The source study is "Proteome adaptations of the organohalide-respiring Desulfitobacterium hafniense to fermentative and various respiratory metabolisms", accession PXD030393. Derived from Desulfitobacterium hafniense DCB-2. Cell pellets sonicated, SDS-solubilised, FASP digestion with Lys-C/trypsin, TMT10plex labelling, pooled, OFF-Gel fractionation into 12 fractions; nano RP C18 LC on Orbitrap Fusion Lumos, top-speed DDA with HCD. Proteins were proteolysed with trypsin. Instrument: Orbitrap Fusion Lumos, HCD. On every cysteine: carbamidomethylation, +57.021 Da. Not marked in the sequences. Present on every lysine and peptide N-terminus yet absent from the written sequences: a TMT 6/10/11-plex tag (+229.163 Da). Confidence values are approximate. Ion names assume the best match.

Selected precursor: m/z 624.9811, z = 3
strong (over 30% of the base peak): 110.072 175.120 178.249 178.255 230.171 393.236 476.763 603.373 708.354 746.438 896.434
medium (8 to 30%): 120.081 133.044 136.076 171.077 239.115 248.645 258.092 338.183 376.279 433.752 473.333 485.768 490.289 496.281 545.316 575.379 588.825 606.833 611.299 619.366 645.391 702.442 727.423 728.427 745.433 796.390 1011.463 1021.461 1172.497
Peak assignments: imm(C(cam)) at 133.044 | imm(Y) at 136.076 | y1 at 175.120 | tag ion at 230.171 | y2 at 338.183 | b1 at 393.236 | b2 at 490.289 | a3 at 575.379 | b3 at 603.373 | y4 at 611.299 | b4 at 702.442 | y5 at 708.354 | y7 at 896.434 | y8 at 1011.463
Putative peptide: YPIVCDTSPCLYR, confident, 99%
Modified residues: only the fixed ones; Calculated monoisotopic mass: 1871.9113 Da; From protein: D-lactate dehydrogenase (cytochrome) (Dhaf_3228, B8G1J4); Location: 828-840